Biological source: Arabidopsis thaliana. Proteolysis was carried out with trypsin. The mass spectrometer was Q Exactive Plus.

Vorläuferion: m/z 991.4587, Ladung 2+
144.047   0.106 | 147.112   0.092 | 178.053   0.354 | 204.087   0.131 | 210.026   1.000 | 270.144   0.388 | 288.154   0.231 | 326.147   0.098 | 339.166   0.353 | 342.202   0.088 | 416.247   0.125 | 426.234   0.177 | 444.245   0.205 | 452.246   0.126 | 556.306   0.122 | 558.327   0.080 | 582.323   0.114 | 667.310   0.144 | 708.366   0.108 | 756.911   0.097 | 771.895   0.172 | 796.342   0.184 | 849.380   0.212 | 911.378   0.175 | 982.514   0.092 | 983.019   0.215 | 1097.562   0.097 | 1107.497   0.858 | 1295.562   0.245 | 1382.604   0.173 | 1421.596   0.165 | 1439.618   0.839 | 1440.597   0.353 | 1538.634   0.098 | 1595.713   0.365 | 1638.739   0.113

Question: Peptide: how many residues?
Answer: 20 amino acid residues.

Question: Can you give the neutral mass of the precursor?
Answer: That works out to 1980.903 Da: (m/z − 1.00728) × 2.

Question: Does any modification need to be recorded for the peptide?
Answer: None.

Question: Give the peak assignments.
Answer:
147.11,y1+ +K
667.31,y6+
796.34,y7+ +E
911.38,y8+ +D
1107.50,y10+ +PV
1295.56,y12+ +GM
1382.60,y13+ +S
1439.62,y14+ +G
1595.71,y16+ +GV
288.15,b3+ +SSL
444.25,b5+ +VG
1421.60,y14-H2O+
270.14,b3-H2O+
426.23,b5-H2O+
582.32,b7-H2O+
416.25,a5+

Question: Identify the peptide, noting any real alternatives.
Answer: SSLVGVGSGMPVDESSSQMK, 90%

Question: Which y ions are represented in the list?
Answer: y1, y6, y7, y8, y10, y12, y13, y14 and y16.

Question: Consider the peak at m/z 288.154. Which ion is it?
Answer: The peak at m/z 288.154 belongs to b3+, i.e. the first 3 residues (SSL), charge 1+.